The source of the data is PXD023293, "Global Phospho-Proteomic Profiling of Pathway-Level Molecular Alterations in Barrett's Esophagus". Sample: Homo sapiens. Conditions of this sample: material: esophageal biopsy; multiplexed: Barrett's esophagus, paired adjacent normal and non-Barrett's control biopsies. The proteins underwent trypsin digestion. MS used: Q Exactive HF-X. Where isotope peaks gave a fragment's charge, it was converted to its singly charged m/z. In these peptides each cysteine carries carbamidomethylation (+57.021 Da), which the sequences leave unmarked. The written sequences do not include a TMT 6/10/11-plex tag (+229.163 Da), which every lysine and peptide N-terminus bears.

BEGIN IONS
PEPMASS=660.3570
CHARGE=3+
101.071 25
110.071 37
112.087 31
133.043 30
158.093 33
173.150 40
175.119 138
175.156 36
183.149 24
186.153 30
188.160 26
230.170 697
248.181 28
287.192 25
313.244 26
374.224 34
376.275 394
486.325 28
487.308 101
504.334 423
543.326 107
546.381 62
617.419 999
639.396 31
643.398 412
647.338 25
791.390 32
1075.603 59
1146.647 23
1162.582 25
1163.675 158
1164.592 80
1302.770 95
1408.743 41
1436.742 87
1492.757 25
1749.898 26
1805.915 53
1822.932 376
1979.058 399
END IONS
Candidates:
  GSLCSGCQKPITGR - highly likely, 90%
Modified residues: only the fixed ones | Molecular formula: C76[13C]8H145N23[15N]2O25S2 | Calculated monoisotopic mass: 1978.0494 Da | Bonds covered: 7 of 13 | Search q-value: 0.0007 | Taxon: Homo sapiens | Observed mass: 1978.049 Da | Order not fixed by the main ion series: S5-G6, C7-K9, P10-G13
Fragment ions:
101.071: imm(Q)
112.087: imm(R-NH3)
133.043: imm(C(cam))
158.093: y(1)-NH3
175.119: y(1)
230.170: intact tag
287.192: b(1)
374.224: b(2)
487.308: b(3)
543.326: y(5)
647.338: b(4)
791.390: b(6)
1408.743: a(9)
1436.742: b(9)
1492.757: y(11)
1979.058: p